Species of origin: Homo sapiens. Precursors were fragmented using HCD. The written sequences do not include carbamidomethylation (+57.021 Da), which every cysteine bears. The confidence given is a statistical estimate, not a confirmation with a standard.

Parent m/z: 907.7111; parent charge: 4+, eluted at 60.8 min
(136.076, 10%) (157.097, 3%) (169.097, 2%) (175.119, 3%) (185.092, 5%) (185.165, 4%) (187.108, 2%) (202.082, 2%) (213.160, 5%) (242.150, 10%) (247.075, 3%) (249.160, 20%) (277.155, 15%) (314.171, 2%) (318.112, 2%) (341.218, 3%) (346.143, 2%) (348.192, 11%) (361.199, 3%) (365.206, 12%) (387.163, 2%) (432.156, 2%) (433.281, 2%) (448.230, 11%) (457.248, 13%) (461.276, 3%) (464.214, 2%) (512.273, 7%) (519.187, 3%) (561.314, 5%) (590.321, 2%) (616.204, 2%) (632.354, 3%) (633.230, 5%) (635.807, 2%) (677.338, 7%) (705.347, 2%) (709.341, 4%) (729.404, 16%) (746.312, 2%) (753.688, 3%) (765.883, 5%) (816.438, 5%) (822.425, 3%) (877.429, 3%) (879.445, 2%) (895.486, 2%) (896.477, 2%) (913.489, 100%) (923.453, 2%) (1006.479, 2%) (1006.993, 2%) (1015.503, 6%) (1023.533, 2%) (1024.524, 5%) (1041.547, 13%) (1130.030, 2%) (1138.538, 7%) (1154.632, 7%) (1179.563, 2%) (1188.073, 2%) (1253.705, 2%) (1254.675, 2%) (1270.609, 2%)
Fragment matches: 175.119 is y1 +R, 361.199 is y2 +W, 448.230 is y3 +S, 561.314 is y4 +L, 632.354 is y5 +A, 729.404 is y6 +P, 365.206 is y6++, 816.438 is y7 +S, 913.489 is y8 +P, 457.248 is y8++, 1041.547 is y9 +Q, 1154.632 is y10 +L, 1253.705 is y11 +V, 277.155 is b2 +YL, 348.192 is b3 +A, 461.276 is b4 +L, 590.321 is b5 +E, 705.347 is b6 +D, 1270.609 is b13, 635.807 is b13++, 709.341 is b14++ +F, 765.883 is b15++ +L, 822.425 is b16++ +L, 879.445 is b17++ +N, 1015.503 is b20++ +SNA, 1138.538 is b22++ +MD, 1188.073 is b23++ +V, 895.486 is y8-H2O, 1023.533 is y9-H2O, 1024.524 is y9-NH3, 512.273 is y9-H2O++, 1006.993 is b20-NH3++, 1130.030 is b22-NH3++, 1179.563 is b23-NH3++, 249.160 is a2, 433.281 is a4, 157.097 is GV internal, 169.097 is PA internal, 185.092 is PS internal, 185.165 is VL-CO internal, 202.082 is NS internal, 213.160 is VL internal, 242.150 is LQ internal, 247.075 is MD internal, 314.171 is ALE internal, 318.112 is AMD internal, 341.218 is LLN internal, 346.143 is MDV internal, 387.163 is NSNA internal, 432.156 is NAMD internal, 136.076 is imm(Y)
Sequence: YLALEDGGSAHGVFLLNSNAMDVVLQPSPALSWR - very strong
Mods: none
Calculated mass: 3626.8192 Da
Precursor error: -1.1 ppm
Bond coverage: 23 of 33
Precursor neutral mass: 3626.815 Da
Order not shown by the fragments: Y1-L2, G7-V13, S18-A20, M21-D22